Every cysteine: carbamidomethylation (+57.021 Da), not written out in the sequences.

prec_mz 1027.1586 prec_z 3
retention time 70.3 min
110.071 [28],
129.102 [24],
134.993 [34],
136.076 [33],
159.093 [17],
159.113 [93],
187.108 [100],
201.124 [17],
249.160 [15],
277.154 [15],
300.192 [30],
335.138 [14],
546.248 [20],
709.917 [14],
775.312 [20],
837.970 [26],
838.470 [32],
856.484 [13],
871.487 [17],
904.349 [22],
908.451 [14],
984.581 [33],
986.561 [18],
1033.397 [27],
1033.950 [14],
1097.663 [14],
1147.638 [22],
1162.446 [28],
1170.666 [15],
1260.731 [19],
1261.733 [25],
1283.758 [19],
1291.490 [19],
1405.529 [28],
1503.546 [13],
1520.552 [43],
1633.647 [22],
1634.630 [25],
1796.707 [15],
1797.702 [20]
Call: SVISDEKKVALLYLDNEEEENDGHWF [high]
Modified residues: none
Molecular formula: C137H203N33O48
Calculated monoisotopic mass: 3078.4458 Da
Mass error: +2.6 ppm
Protein: Synemin (SYNM, O15061)
Residues: 1540-1565
Neutral mass: 3078.454 Da
Order taken from the database: S1-V2, S4-V9, A10-L11, N21-D22, G23-F26
Ions assigned: imm(H) at 110.071; imm(Y) at 136.076; imm(W) at 159.093; a2 at 159.113; b2 at 187.108; internal IS at 201.124; internal LY-28 at 249.160; internal LY at 277.154; b3 at 300.192; y4 at 546.248; y6 at 775.312; b15^2 at 837.970; b15^2 M+1 at 838.470; y7 at 904.349; b9 at 986.561; y8 at 1033.397; y9 at 1162.446; b11 at 1170.666; b12 at 1283.758; y10 at 1291.490; y11 at 1405.529; y12-17 at 1503.546; y12 at 1520.552; y13 at 1633.647; y14 at 1796.707; y14 M+1 at 1797.702

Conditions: Biological source: Homo sapiens. Fragmented using HCD.